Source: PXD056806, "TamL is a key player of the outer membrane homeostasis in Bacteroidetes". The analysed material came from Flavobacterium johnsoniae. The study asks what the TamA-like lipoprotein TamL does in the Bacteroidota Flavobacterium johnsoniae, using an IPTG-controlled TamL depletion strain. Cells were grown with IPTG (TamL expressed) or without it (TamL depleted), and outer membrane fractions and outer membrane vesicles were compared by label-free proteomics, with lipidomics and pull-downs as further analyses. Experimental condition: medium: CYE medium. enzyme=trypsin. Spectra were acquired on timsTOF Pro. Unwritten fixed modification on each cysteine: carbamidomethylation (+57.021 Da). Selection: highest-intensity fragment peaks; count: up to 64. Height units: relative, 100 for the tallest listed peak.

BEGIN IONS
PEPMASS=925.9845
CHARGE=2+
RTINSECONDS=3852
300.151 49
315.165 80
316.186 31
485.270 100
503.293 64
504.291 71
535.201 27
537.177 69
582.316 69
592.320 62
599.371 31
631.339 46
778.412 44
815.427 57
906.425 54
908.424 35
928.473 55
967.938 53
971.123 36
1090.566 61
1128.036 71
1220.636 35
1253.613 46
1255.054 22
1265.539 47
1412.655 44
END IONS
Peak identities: y(6)+ 631.339, y(8)+ +QM[Oxidation] 906.425, y(10)+ +AL 1090.566, y(11)+ +Y 1253.613, b(5)+ 485.270, b(11)+ 1220.636, b(8)-NH3+ 815.427, int(LSN) 315.165
Proposed peptide: VALSNIYALQM[Oxidation]QGAEVK
Confidence in the match: fairly confident, 90%
Close rivals: none in contention
Molecular formula: C81H135N21O26S
Theoretical neutral mass: 1849.9608 Da
Precursor error: -3.4 ppm
Intensity explained: 35%
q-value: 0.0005
Protein: Aspartate carbamoyltransferase catalytic subunit (pyrB, A5FB79)
Position in protein: 171-187
Taxon: Flavobacterium johnsoniae